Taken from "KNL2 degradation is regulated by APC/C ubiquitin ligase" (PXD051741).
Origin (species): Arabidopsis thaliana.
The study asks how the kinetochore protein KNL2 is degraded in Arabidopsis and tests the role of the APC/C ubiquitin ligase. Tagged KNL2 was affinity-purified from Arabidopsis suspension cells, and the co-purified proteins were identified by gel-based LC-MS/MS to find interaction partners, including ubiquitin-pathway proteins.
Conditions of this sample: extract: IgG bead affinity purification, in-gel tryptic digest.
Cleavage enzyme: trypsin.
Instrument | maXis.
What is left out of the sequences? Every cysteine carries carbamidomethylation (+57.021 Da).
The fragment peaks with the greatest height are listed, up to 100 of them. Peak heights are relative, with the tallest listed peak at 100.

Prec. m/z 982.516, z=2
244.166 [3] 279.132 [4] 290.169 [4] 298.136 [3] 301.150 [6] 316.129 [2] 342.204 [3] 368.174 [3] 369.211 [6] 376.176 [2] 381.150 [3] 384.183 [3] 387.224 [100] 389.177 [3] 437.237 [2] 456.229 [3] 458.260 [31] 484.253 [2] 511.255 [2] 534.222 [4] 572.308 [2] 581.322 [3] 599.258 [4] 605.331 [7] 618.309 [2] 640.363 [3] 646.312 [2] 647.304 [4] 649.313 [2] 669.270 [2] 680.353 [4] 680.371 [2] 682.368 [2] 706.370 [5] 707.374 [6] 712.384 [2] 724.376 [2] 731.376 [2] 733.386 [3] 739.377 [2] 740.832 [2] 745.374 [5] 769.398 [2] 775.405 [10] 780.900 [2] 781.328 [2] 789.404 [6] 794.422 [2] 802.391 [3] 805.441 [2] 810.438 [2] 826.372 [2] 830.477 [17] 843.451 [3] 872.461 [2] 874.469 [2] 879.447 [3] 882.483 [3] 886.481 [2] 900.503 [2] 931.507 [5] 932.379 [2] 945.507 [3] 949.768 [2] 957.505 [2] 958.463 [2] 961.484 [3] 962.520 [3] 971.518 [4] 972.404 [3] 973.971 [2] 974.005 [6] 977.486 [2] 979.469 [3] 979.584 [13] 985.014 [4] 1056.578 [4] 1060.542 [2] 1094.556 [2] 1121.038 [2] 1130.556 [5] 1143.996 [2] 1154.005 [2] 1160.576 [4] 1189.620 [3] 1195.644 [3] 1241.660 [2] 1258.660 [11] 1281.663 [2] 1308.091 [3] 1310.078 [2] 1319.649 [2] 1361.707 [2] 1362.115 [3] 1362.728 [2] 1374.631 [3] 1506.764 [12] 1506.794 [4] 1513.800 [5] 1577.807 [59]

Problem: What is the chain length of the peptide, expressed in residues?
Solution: Length: 19 residues.

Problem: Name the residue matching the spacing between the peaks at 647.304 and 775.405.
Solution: The gap is 128.101, which matches lysine (K), residue mass 128.095.

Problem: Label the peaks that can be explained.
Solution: y3 at 290.169; y4-H2O at 369.211; y4 at 387.224; b9-H2O^2 at 456.229; y5 at 458.260; b5 at 534.222; y6 at 605.331; b6 at 647.304; b13^2 at 680.353; y7 at 706.370; b14-NH3^2 at 745.374; b7 at 775.405; b15-NH3^2 at 780.900; b15^2 at 789.404; y8 at 805.441; b8 at 872.461; b17-H2O^2 at 879.447; precursor-NH3^2 at 974.005; y12 at 1189.620; b12 at 1258.660; b14 at 1506.764; b15-CH4SO at 1513.800; b15 at 1577.807

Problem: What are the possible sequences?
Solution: VETGM[+15.9949]IKPGMVVTFAPTGL, 99%

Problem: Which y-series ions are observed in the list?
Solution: y3, y4, y5, y6, y7, y8 and y12.